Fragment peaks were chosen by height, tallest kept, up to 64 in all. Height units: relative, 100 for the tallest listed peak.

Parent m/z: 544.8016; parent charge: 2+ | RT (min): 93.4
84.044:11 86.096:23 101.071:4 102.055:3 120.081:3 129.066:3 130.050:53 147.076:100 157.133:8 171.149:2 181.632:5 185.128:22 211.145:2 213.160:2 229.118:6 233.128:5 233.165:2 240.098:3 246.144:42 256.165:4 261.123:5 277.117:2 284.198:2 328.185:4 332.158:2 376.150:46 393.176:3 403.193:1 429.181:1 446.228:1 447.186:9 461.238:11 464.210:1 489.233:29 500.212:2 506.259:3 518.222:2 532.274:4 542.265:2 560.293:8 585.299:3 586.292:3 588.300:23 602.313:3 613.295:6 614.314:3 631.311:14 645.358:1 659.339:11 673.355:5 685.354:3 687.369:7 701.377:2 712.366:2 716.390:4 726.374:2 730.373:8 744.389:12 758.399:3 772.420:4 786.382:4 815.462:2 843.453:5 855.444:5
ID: IAAPYDLVVQ
Confidence in the match: very strong
Chemical formula: C51H81N11O15 | Error: -2.5 ppm | Explained intensity: 78% | Observed mass: 1087.589 Da
Assigned peaks:
84.044 11 immonium Q-NH3
86.096 23 immonium L/I
101.071 4 immonium Q
102.055 3 unassigned
120.081 3 unassigned
129.066 3 y1-H2O
130.050 53 y1-NH3
147.076 100 y1
157.133 8 a2
171.149 2 unassigned
181.632 5 unassigned
185.128 22 b2
211.145 2 unassigned
213.160 2 int LV
229.118 6 y2-NH3
233.128 5 int PY-CO
233.165 2 unassigned
240.098 3 unassigned
246.144 42 y2
256.165 4 b3
261.123 5 int PY
277.117 2 unassigned
284.198 2 unassigned
328.185 4 y3-NH3
332.158 2 int APY
376.150 46 int PYD
393.176 3 unassigned
403.193 1 unassigned
429.181 1 unassigned
446.228 1 unassigned
447.186 9 int APYD
461.238 11 unassigned
464.210 1 unassigned
489.233 29 int PYDL
500.212 2 unassigned
506.259 3 unassigned
518.222 2 unassigned
532.274 4 unassigned
542.265 2 unassigned
560.293 8 unassigned
585.299 3 unassigned
586.292 3 unassigned
588.300 23 int PYDLV
602.313 3 unassigned
613.295 6 b6-H2O
614.314 3 unassigned
631.311 14 b6
645.358 1 unassigned
659.339 11 unassigned
673.355 5 unassigned
685.354 3 unassigned
687.369 7 int PYDLVV
701.377 2 unassigned
712.366 2 unassigned
716.390 4 unassigned
726.374 2 b7-H2O
730.373 8 unassigned
744.389 12 b7
758.399 3 unassigned
772.420 4 unassigned
786.382 4 unassigned
815.462 2 a8
843.453 5 b8
855.444 5 unassigned

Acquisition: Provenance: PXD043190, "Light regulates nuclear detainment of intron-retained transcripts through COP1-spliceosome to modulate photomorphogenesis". The sample material stems from Arabidopsis thaliana. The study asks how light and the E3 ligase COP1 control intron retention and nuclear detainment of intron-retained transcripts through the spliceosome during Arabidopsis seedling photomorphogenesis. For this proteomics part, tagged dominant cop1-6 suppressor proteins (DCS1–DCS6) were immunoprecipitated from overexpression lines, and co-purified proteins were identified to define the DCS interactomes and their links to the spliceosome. Sample details: genotype: DCS2 overexpression (YFP tag); treatment: immunoprecipitation bait DCS2 (YFP tag). Proteolytic enzyme: trypsin. Acquisition: HCD on Orbitrap Fusion.